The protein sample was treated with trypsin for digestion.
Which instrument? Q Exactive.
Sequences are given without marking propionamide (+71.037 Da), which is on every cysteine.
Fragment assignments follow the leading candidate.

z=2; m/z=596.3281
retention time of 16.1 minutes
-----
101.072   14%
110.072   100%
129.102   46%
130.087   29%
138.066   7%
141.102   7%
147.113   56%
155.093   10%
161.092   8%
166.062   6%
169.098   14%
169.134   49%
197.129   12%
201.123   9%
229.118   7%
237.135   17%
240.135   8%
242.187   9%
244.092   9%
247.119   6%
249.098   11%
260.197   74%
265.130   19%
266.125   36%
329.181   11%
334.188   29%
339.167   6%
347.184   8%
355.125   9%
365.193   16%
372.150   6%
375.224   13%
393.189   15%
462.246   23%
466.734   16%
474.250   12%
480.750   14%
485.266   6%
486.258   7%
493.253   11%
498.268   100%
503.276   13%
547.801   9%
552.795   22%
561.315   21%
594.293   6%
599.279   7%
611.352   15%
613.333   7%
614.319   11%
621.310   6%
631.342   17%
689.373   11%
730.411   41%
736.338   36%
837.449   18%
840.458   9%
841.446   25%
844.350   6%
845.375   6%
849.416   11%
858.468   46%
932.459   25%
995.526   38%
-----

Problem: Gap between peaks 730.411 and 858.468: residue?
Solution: Spacing 128.057 -> glutamine (Q), residue mass 128.059.

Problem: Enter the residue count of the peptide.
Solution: 10 residues.

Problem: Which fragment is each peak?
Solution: 147.113 y1 | 260.197 y2 | 375.224 y3 | 631.342 y5 | 730.411 y6 | 858.468 y7 | 995.526 y8 | 498.268 y8++ | 547.801 y9++ | 197.129 b2 | 334.188 b3 | 462.246 b4 | 561.315 b5 | 689.373 b6 | 932.459 b8 | 466.734 b8++ | 129.102 y1-H2O | 130.087 y1-NH3 | 242.187 y2-H2O | 486.258 y4-NH3 | 613.333 y5-H2O | 614.319 y5-NH3 | 840.458 y7-H2O | 841.446 y7-NH3 | 169.134 a2 | 201.123 internal DL-CO | 229.118 internal DL | 237.135 internal VH | 244.092 internal QD | 266.125 internal HQ | 365.193 internal VHQ | 372.150 internal QQD | 493.253 internal HQVQ | 101.072 immonium Q | 110.072 immonium H

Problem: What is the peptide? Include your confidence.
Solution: PVHQVQQDLK
ID confidence: high

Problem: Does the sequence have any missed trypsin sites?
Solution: No.

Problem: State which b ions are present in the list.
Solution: b2, b3, b4, b5, b6 and b8.

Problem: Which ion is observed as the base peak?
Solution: m/z 498.268: y8++, the last 8 residues (HQVQQDLK), charge 2+.